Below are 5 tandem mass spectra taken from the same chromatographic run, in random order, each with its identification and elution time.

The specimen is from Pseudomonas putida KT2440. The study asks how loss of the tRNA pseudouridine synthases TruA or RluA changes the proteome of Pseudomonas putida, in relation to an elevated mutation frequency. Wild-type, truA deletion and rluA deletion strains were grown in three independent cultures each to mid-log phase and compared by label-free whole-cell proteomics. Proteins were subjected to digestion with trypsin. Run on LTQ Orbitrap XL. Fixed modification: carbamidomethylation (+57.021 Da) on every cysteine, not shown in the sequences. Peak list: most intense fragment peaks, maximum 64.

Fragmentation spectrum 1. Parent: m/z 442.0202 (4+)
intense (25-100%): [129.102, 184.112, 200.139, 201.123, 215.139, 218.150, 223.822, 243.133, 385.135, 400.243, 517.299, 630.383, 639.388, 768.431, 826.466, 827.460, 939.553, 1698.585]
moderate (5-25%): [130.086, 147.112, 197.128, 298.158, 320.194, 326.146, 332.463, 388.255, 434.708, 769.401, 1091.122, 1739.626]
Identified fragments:
ion	m/z
y1 +K	147.112
y2 +A	218.150
y4 +AV	388.255
y5 +E	517.299
y6 +L	630.383
b2 +IS	201.123
b7	826.466
b8 +L	939.553
y1-H2O	129.102
y1-NH3	130.086
y2-H2O	200.139
Possible sequences:
#1 ISNIRELLPVLEAVAK [secure, 99%]
RT (min): 221.5

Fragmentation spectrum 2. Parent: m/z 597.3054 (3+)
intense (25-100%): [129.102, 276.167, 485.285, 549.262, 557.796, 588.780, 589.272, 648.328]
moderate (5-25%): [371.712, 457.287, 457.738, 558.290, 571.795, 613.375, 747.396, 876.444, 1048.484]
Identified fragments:
ion	m/z
y2 +TR	276.167
y5 +GSE	549.262
y6 +V	648.328
y7 +V	747.396
y8 +E	876.444
y10 +GD	1048.484
y11²⁺ +E	589.272
b5	485.285
b6 +K	613.375
b7²⁺ +E	371.712
b9²⁺ +GD	457.738
b11²⁺ +EV	571.795
a5	457.287
Possible sequences:
#1 RTGAVKEGDEVVGSETR [secure, 99%]
RT (min): 44.7

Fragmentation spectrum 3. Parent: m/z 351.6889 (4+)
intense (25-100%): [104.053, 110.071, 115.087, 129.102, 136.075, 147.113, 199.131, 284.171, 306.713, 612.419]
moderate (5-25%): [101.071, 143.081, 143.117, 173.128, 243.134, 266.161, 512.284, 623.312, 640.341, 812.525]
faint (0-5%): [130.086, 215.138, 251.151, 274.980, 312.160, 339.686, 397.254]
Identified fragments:
ion	m/z
y1 +K	147.113
y2 +H	284.171
y3 +L	397.254
y3²⁺	199.131
y4 +D	512.284
y5 +Q	640.341
y1-H2O	129.102
y1-NH3	130.086
y2-H2O	266.161
y5-NH3	623.312
y5-NH3²⁺	312.160
int(LE-CO)	215.138
int(LE)	243.134
int(LH)	251.151
imm(Q)	101.071
imm(M)	104.053
imm(H)	110.071
imm(Y)	136.075
Possible sequences:
#1 MYKLEVQDLHK [secure, 99%]
RT (min): 98.4

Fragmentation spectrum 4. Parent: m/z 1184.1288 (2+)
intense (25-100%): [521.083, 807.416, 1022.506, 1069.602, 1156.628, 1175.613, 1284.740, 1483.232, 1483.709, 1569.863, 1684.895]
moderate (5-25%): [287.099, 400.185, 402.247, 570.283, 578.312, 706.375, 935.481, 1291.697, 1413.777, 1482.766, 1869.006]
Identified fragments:
ion	m/z
y3 +LNR	402.247
y10	1069.602
y11 +S	1156.628
y12 +K	1284.740
y13 +E	1413.777
y15 +GV	1569.863
y16 +D	1684.895
y18 +AI	1869.006
b3 +NGD	287.099
b4 +I	400.185
b6 +VA	570.283
p-NH3²⁺	1175.613
Possible sequences:
#1 NGDIVAIDGVEKSPATVLADLNR [secure, 99%]
RT (min): 190.7

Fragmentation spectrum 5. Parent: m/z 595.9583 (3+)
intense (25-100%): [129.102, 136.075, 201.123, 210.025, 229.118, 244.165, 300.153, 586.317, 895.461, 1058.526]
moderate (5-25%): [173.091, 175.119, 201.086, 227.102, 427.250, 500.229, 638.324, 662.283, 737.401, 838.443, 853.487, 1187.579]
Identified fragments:
ion	m/z
y2 +PK	244.165
y5 +EQH	638.324
y6 +V	737.401
y7 +T	838.443
y8 +G	895.461
y9 +Y	1058.526
y10 +E	1187.579
b2 +VE	229.118
b3 +A	300.153
y1-H2O	129.102
a2	201.123
int(EA-CO)	173.091
int(EA)	201.086
imm(Y)	136.075
Possible sequences:
#1 VEADLAEYGTVEQHPK [secure, 99%]
RT (min): 97.8